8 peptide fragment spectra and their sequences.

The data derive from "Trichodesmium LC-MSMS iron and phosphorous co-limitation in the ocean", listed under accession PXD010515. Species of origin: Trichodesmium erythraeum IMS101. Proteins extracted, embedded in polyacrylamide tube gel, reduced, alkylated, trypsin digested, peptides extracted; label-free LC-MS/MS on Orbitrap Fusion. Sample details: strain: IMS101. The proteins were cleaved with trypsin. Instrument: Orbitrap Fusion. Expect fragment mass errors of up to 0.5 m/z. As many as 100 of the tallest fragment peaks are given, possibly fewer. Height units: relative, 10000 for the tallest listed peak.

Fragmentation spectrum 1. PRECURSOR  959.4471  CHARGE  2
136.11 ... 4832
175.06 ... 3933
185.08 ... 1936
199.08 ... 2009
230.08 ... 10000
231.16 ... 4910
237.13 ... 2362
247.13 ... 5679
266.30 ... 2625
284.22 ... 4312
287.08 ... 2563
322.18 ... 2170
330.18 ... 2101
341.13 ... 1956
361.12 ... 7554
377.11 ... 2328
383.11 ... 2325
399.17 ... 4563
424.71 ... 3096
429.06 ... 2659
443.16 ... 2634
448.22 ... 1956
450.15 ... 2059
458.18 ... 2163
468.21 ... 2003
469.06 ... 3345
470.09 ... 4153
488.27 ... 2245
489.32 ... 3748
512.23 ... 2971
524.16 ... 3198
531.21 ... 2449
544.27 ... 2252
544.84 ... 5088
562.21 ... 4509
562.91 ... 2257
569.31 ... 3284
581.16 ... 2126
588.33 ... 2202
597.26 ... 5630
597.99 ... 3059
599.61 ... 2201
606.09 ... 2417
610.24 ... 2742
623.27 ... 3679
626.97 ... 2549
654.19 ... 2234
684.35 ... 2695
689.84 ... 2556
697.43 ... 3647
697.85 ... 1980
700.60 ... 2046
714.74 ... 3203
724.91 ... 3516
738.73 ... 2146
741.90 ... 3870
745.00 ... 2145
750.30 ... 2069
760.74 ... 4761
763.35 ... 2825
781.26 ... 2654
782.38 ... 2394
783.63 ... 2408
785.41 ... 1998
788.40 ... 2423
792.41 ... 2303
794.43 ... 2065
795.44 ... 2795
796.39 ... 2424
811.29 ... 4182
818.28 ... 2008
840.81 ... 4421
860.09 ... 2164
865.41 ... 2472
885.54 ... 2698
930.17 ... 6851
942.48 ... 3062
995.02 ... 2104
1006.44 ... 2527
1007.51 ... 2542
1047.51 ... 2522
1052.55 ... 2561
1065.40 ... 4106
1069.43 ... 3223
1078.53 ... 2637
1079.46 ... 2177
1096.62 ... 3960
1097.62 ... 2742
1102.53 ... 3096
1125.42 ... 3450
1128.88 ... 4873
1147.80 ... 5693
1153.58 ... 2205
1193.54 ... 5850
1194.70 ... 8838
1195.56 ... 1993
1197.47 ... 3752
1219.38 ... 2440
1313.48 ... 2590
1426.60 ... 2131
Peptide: YTETDDPPSIETWVHK
Estimated probability: 99%
Elemental formula: C86H124N20O30
Protein: Diaminopimelate decarboxylase (lysA, Q112C4)
Observed mass: 1916.880 Da
Residues whose order the peaks leave open: Y1-D5, P8-S9, I10-T12, H15-K16
Peak labels: a2 at 237.13; b2-18 at 247.13; y2 at 284.22; y3 at 383.11; y4 at 569.31; y10^2 at 597.26; b5 at 610.24; a7 at 794.43; b9 at 1006.44; y9-18 at 1078.53; y9-18+i at 1079.46; y9 at 1096.62; y9+i at 1097.62; y10 at 1193.54

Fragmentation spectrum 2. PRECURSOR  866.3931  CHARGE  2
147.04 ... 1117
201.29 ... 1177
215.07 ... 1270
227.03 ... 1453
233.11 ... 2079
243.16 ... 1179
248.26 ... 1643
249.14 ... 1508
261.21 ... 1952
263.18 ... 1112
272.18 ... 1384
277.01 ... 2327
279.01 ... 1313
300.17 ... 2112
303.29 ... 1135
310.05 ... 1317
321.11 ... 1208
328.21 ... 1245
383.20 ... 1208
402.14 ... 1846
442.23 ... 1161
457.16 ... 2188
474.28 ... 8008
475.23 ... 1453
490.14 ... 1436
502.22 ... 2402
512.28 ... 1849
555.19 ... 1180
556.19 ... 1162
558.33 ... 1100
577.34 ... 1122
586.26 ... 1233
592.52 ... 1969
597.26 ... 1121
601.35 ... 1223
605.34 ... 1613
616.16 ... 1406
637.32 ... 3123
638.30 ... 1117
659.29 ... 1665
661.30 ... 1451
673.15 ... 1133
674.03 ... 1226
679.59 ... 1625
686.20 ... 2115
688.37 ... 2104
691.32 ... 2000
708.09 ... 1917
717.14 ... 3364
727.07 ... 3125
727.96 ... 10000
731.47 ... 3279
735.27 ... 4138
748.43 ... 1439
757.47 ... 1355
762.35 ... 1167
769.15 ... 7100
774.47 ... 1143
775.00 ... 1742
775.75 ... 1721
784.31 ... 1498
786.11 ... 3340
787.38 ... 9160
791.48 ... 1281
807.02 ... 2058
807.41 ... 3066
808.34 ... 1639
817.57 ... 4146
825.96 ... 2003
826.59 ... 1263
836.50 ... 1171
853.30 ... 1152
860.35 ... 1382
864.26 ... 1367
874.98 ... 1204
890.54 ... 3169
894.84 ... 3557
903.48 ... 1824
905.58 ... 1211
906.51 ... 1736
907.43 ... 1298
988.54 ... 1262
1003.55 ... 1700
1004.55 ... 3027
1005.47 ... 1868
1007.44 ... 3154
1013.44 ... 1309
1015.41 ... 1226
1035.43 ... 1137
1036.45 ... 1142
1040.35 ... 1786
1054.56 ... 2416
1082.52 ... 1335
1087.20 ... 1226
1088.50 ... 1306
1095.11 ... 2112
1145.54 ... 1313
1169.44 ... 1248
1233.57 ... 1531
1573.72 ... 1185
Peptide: M(ox)EESGFEVGIYPETK
Estimated probability: 99%
Elemental formula: C76H114N16O28S
Protein: glycerophosphodiester phosphodiesterase (Tery_2777, Q110W5)
Observed mass: 1730.772 Da
Residues whose order the peaks leave open: M1-E2, E3-F6, G9-I10, P12-E13
Peak labels: y1 at 147.04; y2 at 248.26; b2 at 277.01; y4 at 474.28; y5 at 637.32; y5+i at 638.30; y7 at 807.41; y7+i at 808.34; y8 at 906.51; y8+i at 907.43; y9 at 1035.43

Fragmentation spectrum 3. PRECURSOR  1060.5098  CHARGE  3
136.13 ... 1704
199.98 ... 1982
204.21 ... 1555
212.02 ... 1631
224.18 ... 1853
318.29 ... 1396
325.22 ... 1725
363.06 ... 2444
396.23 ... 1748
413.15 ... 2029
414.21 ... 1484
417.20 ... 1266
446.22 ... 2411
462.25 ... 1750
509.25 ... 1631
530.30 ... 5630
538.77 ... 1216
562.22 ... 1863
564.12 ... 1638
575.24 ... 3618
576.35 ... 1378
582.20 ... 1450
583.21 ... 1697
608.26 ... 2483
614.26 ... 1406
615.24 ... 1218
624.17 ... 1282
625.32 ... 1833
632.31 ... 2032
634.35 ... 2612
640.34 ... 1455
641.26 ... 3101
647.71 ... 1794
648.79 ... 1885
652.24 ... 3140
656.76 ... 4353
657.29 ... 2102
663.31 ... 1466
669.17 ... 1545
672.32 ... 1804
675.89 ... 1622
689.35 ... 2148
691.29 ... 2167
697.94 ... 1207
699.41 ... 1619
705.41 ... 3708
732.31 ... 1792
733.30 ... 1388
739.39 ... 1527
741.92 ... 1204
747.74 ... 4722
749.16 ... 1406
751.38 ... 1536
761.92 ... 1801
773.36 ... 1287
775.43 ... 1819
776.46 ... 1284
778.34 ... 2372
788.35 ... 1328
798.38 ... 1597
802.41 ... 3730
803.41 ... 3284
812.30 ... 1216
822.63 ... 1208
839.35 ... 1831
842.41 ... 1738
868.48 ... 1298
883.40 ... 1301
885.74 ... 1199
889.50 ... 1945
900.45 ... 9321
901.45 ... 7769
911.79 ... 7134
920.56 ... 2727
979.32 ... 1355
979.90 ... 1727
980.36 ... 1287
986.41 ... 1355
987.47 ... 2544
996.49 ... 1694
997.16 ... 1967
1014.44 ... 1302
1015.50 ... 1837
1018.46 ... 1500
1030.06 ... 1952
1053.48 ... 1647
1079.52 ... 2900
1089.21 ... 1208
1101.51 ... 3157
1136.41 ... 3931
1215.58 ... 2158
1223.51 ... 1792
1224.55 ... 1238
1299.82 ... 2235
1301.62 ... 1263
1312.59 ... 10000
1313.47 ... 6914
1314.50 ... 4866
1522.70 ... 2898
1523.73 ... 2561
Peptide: NLPHQVISEGM(ox)GYSQPLPNSNPASDINQR
Estimated probability: 99%
Elemental formula: C134H211N41O47S
Protein: OmpA/MotB (Tery_3734, Q10Y84)
Observed mass: 3178.508 Da
Residues whose order the peaks leave open: N1-P3, Q5-V6, M11-G12, Y13-Q15, P16-L17, S24-D25, N27-R29
Peak labels: imm Y at 136.13; b3 at 325.22; y3 at 417.20; b4 at 462.25; y4 at 530.30; y11^2 at 608.26; b12^2 at 640.34; y12^2 at 656.76; b6-17 at 672.32; b6 at 689.35; y6 at 732.31; y14^2 at 761.92; b7 at 802.41; y7 at 803.41; y8-17 at 883.40; b8 at 889.50; y8 at 900.45; y9-18 at 996.49; y9 at 1014.44; b9 at 1018.46; y19^2 at 1053.48; y10 at 1101.51; y11 at 1215.58; y12 at 1312.59; y12+i at 1313.47; y14 at 1522.70; y14+i at 1523.73

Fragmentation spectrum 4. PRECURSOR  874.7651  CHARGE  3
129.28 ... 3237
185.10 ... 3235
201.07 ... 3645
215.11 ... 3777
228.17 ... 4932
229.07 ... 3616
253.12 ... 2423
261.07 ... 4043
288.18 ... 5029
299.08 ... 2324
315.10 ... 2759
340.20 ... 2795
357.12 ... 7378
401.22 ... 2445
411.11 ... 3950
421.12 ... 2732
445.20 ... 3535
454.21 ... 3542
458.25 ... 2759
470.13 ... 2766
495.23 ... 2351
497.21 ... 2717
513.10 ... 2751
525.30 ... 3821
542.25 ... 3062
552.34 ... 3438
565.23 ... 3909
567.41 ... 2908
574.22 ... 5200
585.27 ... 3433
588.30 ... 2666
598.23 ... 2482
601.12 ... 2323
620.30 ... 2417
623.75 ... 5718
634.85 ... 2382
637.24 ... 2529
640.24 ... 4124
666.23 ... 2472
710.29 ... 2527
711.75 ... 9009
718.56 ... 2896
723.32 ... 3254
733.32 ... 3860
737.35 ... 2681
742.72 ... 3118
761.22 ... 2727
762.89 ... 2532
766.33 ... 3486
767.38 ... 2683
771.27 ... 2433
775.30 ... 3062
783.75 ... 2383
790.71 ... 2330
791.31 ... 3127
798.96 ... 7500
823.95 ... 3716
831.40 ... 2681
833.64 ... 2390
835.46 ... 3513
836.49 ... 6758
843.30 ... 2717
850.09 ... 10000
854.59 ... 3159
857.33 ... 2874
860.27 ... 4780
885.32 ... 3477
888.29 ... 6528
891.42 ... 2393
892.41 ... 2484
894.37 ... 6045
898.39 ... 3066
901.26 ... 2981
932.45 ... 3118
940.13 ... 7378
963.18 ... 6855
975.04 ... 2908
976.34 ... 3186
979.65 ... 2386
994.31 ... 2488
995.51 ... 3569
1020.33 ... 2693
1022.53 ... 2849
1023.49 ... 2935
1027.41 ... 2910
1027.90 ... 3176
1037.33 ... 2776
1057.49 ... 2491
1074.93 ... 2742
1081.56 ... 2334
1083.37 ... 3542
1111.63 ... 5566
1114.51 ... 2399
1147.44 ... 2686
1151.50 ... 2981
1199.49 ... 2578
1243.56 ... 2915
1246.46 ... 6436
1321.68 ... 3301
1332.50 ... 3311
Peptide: NNQLVVGEGANLDFEKQESFDIR
Estimated probability: 99%
Elemental formula: C113H176N32O40
Protein: Cadherin (Tery_2591, Q111N6)
Observed mass: 2621.273 Da
Residues whose order the peaks leave open: V6-E8, G9-F14, F20-D21, I22-R23
Peak labels: a2 at 201.07; y2 at 288.18; b3-17 at 340.20; b3 at 357.12; b4 at 470.13; y5-17 at 620.30; y5 at 637.24; y19^3 at 718.56; y6 at 766.33; y21^3 at 798.96; b8 at 854.59; y15^2 at 885.32; y7 at 894.37; y8 at 1022.53; y18^2 at 1027.41; b19^2 at 1037.33; y9 at 1151.50

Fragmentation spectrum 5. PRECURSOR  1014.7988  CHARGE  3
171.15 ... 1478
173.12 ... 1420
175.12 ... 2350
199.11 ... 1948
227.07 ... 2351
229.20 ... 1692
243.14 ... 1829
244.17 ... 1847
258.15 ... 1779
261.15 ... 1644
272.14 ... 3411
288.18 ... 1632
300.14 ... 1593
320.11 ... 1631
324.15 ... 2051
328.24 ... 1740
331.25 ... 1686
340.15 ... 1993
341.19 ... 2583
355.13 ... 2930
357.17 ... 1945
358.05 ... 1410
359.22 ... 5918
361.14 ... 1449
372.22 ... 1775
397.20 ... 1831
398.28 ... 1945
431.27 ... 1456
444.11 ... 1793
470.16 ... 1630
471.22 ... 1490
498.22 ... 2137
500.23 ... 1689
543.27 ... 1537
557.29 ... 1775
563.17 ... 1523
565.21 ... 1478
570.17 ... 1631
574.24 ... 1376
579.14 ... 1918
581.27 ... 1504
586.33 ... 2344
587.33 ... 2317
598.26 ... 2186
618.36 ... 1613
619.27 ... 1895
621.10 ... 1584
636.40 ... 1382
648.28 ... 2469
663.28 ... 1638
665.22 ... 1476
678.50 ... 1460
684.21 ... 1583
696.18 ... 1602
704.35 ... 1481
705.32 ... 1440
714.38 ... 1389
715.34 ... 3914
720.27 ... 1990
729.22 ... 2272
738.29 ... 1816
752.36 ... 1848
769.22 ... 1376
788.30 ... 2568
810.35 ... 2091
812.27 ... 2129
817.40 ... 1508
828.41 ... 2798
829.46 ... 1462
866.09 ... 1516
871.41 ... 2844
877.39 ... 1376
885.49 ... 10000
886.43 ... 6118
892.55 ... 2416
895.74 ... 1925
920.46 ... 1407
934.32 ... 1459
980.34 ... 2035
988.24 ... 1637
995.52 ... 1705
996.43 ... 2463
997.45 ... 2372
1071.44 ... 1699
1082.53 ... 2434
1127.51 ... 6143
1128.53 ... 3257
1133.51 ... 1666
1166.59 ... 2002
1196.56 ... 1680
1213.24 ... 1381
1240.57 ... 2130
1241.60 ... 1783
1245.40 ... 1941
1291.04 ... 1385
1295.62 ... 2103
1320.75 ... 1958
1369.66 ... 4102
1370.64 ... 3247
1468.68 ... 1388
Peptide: LM(ox)NC(cam)GGYGQC(cam)GTC(cam)VVEIIEGLENLSPR
Estimated probability: 99%
Elemental formula: C125H204N36O44S4
Protein: Ferredoxin (Tery_4504, Q10W84)
Observed mass: 3041.375 Da
Residues whose order the peaks leave open: L1-M2, N3-Y7, G8-C13, I18-E19, N23-L24
Peak labels: y1 at 175.12; b2-18 at 243.14; b2 at 261.15; y2 at 272.14; y3-18 at 341.19; b3-18 at 357.17; y3 at 359.22; b5-18 at 574.24; y5 at 586.33; y6 at 715.34; b13^2 at 738.29; b7 at 812.27; y7 at 828.41; y7+i at 829.46; y8 at 885.49; y8+i at 886.43; b9-17 at 980.34; y10 at 1127.51; y10+i at 1128.53; y11 at 1240.57; y11+i at 1241.60; y12 at 1369.66; y12+i at 1370.64

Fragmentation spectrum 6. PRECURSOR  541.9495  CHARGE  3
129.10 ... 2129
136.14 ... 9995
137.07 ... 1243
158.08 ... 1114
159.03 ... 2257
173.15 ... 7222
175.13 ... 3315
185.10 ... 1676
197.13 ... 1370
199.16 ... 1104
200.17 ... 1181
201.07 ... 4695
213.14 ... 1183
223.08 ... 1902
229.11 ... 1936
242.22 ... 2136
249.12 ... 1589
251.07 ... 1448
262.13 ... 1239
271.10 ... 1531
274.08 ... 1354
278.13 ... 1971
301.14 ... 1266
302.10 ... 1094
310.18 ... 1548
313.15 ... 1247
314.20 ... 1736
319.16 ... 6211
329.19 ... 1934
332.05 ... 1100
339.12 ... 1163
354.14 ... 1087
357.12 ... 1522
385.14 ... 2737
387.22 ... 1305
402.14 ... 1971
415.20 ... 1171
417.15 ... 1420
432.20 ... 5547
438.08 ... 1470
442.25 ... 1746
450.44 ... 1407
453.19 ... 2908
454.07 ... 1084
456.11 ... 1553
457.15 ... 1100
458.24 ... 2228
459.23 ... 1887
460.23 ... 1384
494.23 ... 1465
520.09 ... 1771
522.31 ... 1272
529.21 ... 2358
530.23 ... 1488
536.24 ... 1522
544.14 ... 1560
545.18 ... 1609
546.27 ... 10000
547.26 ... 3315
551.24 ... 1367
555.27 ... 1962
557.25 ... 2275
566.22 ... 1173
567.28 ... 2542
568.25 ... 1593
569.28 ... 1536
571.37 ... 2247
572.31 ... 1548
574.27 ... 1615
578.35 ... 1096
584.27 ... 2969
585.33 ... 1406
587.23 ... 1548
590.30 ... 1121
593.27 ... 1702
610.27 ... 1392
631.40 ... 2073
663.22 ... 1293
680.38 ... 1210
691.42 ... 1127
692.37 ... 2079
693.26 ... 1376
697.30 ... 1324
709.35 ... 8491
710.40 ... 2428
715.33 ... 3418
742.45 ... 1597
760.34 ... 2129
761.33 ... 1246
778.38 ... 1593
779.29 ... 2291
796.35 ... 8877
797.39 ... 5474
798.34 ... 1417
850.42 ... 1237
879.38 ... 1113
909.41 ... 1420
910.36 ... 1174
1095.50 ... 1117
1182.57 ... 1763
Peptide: SLLQSGEISYNLGSR
Estimated probability: 99%
Elemental formula: C69H114N20O25
Protein: NAD(P)H-quinone oxidoreductase subunit M (ndhM, Q110L9)
Observed mass: 1622.827 Da
Residues whose order the peaks leave open: S1-L2, G6-E7
Peak labels: imm Y at 136.14; a2 at 173.15; y1 at 175.13; b2 at 201.07; y2 at 262.13; y3-18 at 301.14; b3 at 314.20; y3 at 319.16; y4-17 or b8^2 at 415.20; y4 at 432.20; b4 at 442.25; b9^2 at 458.24; b5 or y5-17 at 529.21; parent-18^3 at 536.24; y5 at 546.27; y5+i at 547.26; b7-18 at 697.30; y6 at 709.35; y6+i at 710.40; b7 at 715.33; y7 at 796.35; y7+i at 797.39; y8 at 909.41; y10 at 1095.50; y11 at 1182.57

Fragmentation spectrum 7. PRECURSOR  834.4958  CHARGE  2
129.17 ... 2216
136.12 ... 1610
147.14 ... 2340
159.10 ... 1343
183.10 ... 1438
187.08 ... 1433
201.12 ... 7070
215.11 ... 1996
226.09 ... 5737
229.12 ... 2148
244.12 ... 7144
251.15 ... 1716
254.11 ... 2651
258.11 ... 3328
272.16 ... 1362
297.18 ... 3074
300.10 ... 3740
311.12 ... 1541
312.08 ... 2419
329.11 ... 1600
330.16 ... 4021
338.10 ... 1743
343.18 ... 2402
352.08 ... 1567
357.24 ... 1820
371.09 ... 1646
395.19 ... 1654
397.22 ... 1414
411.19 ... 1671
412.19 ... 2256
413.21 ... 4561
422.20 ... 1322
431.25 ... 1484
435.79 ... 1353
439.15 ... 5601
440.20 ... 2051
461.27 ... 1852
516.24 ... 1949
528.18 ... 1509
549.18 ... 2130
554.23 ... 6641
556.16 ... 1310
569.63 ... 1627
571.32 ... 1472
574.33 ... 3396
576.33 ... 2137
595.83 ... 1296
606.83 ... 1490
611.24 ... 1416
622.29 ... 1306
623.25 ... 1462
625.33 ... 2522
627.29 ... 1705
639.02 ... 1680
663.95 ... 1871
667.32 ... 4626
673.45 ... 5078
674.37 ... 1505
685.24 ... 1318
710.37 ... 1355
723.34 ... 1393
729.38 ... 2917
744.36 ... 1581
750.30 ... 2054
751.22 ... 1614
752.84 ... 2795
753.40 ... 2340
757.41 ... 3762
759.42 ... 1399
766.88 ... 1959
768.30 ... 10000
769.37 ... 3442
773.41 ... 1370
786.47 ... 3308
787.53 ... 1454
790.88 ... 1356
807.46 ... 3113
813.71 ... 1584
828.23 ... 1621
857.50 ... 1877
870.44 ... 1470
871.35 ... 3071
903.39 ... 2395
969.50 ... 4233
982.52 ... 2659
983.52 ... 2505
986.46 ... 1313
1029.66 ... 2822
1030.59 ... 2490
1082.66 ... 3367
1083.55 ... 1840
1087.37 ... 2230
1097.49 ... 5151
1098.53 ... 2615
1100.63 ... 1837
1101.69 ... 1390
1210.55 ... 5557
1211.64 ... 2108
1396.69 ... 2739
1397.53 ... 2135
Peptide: DINPQAPIHILVIPK
Estimated probability: 99%
Elemental formula: C78H130N20O20
Protein: Histidine triad (HIT) protein (Tery_4764, Q10VK6)
Observed mass: 1666.977 Da
Residues whose order the peaks leave open: D1-I2, P4-Q5, P7-H9, I10-V12
Peak labels: y1-18 at 129.17; y1 at 147.14; a2 at 201.12; y2-18 at 226.09; b2 at 229.12; y2 at 244.12; b3 at 343.18; y3 at 357.24; a4 at 412.19; b4-18 at 422.20; a6 at 611.24; b6-17 at 622.29; b9 at 986.46; y9 at 1029.66; y10 at 1100.63; y10+i at 1101.69

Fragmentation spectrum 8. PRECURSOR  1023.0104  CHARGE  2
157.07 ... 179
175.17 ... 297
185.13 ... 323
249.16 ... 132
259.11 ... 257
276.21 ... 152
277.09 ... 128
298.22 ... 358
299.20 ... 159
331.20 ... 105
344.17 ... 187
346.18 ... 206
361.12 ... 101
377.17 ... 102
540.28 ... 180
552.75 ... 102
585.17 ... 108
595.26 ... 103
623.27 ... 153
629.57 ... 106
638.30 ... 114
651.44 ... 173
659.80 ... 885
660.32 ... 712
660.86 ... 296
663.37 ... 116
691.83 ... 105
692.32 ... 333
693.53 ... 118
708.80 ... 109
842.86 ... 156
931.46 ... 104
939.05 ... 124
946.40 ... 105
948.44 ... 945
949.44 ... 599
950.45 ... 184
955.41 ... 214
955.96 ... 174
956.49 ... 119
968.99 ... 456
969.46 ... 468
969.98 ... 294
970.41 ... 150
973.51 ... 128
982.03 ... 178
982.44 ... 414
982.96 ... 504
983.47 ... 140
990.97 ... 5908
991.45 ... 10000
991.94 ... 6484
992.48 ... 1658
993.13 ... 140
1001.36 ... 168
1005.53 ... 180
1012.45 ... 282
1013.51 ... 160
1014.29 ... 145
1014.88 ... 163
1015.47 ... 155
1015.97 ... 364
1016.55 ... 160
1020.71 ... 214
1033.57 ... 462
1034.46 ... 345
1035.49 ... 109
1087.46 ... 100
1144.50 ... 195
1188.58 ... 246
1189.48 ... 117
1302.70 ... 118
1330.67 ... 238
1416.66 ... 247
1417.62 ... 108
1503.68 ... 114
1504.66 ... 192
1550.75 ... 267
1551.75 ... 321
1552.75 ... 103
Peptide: ALLYSDITRPGGNM(ox)YTTR
Estimated probability: 90%
Elemental formula: C88H141N25O29S
Protein: Allophycocyanin, beta subunit (Tery_3649, Q10YG1)
Observed mass: 2044.006 Da
Residues whose order the peaks leave open: A1-L2, Y4-D6, I7-R9, P10-T17
Peak labels: y1 at 175.17; b2 at 185.13; y2-17 at 259.11; b3 at 298.22; y12^2 at 692.32; y9 at 1012.45; y9+i at 1013.51; b9 at 1033.57; b9+i at 1034.46; a13 at 1330.67